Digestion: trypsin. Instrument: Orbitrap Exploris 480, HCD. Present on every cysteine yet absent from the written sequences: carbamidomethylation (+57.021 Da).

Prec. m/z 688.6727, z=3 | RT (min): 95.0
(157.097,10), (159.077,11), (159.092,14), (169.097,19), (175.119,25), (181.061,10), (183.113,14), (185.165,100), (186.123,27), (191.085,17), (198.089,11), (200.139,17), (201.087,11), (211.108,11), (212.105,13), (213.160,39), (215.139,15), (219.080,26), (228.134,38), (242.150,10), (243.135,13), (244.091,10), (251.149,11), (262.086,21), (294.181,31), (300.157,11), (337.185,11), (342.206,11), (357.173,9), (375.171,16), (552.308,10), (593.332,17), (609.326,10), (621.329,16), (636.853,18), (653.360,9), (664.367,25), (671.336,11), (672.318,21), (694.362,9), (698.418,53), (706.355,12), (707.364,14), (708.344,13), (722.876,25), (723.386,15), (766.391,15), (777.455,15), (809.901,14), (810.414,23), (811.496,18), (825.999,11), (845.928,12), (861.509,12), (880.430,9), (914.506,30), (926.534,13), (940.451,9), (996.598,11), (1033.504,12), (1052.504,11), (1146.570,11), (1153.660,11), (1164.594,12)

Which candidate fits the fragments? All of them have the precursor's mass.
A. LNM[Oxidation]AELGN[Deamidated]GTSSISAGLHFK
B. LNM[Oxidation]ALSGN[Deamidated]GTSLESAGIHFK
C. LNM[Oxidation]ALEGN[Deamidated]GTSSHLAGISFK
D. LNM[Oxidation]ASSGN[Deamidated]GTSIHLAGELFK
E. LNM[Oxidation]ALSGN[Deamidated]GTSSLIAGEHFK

Option D. Matched b and y ions: 4 for A, 4 for B, 4 for C, 12 for D and 5 for E.

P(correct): 98%
Peak identities:
  294.181 y2
  593.332 y5
  664.367 y6
  777.455 y7
  914.506 y8
  636.853 y12++
  694.362 y13++
  722.876 y14++
  766.391 y15++
  809.901 y16++
  228.134 b2
  375.171 b3
  211.108 b2-NH3
  200.139 a2
  242.150 LAG internal
  300.157 GEL internal